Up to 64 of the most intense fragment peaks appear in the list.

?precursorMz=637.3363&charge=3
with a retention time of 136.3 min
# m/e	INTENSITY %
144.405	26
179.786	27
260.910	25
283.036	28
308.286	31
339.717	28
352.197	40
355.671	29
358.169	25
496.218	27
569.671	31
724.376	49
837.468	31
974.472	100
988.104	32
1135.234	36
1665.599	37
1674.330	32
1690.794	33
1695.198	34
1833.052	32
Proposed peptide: THLPFQLVPPGFWENK [90%]
Theoretical neutral mass: 1908.9887 Da | Error: -0.8 ppm | Neutral mass: 1908.987 Da | Stretches of unproven order: T1-L3, P4-Q6, P9-K16
Peaks accounted for:
974.472	y8
352.197	b3
724.376	b6
837.468	b7

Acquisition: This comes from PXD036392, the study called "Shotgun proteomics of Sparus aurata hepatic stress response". The origin of the sample is Sparus aurata. Sample details: material: liver; trial: net handling; time: 45 days. Peptides were generated by digestion with trypsin. The spectra were recorded on Q Exactive.